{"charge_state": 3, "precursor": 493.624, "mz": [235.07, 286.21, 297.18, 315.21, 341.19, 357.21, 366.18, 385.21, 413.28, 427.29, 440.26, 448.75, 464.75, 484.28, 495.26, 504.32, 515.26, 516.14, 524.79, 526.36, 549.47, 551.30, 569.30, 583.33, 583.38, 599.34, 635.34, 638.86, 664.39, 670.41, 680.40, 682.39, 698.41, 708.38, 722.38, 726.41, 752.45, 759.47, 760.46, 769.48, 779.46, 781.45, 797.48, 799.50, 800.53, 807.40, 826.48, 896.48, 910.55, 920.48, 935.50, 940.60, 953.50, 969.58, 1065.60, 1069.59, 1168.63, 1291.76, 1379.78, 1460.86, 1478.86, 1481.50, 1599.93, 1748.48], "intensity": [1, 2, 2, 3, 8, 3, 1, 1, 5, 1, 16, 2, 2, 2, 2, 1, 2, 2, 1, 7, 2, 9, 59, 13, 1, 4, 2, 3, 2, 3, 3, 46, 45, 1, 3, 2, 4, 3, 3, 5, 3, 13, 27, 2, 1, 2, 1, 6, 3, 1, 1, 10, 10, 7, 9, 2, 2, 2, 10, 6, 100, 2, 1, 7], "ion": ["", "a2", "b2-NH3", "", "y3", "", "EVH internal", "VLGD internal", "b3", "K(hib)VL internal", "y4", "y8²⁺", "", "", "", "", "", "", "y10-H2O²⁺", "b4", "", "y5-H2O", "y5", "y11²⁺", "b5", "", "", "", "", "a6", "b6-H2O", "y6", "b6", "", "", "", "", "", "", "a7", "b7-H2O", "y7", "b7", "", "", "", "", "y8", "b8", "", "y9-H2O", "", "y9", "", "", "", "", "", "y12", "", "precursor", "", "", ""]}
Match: VK(hib)VLGDVIEVHGK, probability 25%; something else, probability 75%
Precursor neutral mass: 1477.850 Da

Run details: Sampled organism(s): Mus musculus. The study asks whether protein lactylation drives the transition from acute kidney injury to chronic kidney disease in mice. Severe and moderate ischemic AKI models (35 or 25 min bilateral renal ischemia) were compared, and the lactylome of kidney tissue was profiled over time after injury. The sample: material: kidney. Digestion of the proteins employed trypsin. Acquisition was done on timsTOF Pro. The software merged each recognised isotope cluster into one peak at charge 1.